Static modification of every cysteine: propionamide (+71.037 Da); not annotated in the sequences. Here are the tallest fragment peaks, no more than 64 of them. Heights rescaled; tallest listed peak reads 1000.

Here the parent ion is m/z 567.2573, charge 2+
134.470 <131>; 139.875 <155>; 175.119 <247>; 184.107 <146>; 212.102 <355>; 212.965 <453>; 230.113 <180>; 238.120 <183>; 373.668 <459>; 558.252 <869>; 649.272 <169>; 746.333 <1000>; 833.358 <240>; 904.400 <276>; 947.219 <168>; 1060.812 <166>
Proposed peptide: QTASPTEEDR (confidence 0.99)
Modifications: none | Precursor error: +0.4 ppm | Share of listed intensity explained: 73% | Cleavages seen: 5 of 9 | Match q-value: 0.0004 | From protein: Glucosidase 2 subunit beta (PRKCSH, Q28034) | Residues the ladder does not order: Q1-T2, T6-D9
What each peak is: y1+ 175.12, b2-H2O+ 212.10, b2+ 230.11, y6++ 373.67, precursor-H2O++ 558.25, y5+ 649.27, y6+ 746.33, y7+ 833.36, y8+ 904.40

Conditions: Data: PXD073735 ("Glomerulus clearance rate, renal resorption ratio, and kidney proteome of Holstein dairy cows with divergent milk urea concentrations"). Organism(s): Bos taurus. The sample: strain: German Holstein; material: kidney cortex and medulla; medium: total mixed ration, 15% crude protein. The peptides result from digestion with trypsin. Acquisition instrument: Q Exactive HF.